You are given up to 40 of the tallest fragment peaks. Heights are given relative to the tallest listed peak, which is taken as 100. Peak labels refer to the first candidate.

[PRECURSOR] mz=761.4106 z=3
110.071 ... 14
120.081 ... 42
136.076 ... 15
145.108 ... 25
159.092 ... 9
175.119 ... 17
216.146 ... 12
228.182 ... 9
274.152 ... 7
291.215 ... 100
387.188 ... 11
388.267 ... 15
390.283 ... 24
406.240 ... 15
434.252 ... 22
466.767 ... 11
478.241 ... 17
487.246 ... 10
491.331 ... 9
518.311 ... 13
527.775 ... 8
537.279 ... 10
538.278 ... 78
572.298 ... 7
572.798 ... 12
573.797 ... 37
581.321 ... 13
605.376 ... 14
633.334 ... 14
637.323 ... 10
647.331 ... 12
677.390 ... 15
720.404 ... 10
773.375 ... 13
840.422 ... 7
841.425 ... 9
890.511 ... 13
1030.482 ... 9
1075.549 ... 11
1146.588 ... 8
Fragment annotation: 291.215 y1+ | 390.283 y2+ | 491.331 y3+ | 605.376 y4+ | 720.404 y5+ | 890.511 y7+ | 274.152 b1+ | 677.390 b3+ | 1075.549 b6+ | 538.278 b6++ | 1146.588 b7+ | 573.797 b7++ | 647.331 b8++ | 120.081 immonium F | 159.092 immonium W | 145.108 whole tag
Assignment: (+144.10)-EMK(+144.10)PWDAFVGLDNTVK(+144.10) 99%
Precursor mass error: -1.9 ppm | Intensity explained: 59% | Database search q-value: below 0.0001 | Precursor neutral mass: 2281.210 Da

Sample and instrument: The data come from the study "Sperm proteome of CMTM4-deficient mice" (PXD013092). The specimen is from Mus musculus. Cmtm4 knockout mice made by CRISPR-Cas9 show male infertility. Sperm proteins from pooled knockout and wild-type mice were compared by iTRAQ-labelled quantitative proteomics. Recorded for this sample: material: sperm; itraq mix: Cmtm4 knockout and wild type. Proteins were subjected to digestion with trypsin. What were the spectra measured on? Q Exactive.